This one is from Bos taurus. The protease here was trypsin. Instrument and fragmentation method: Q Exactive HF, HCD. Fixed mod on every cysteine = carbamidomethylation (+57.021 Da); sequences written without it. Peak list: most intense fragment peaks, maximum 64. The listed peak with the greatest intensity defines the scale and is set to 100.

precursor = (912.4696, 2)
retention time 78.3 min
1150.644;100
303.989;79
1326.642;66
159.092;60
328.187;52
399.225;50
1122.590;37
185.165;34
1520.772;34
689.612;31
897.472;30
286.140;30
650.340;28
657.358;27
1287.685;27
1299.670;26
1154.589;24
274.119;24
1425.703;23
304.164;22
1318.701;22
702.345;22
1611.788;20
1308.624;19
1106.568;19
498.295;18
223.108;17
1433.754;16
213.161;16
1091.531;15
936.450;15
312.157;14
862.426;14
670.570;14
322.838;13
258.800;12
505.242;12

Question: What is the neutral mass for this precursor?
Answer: M = (m/z − 1.00728) × 2 = 1822.925 Da.

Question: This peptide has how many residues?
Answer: 17 residues long.

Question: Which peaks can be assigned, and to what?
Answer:
304.164 → y2
702.345 → y6
1154.589 → y10
1326.642 → y12
1425.703 → y13
1611.788 → y15
213.161 → b2
328.187 → b3
399.225 → b4
498.295 → b5
897.472 → b9
1122.590 → b11
1318.701 → b13
1433.754 → b14
1520.772 → b15
1308.624 → y12-H2O
185.165 → a2
274.119 → SW internal
286.140 → VDA internal
312.157 → PVD internal
159.092 → W immonium

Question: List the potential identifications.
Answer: LVDAVGDARPQPVDSWV (secure)

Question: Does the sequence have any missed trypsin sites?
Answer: None.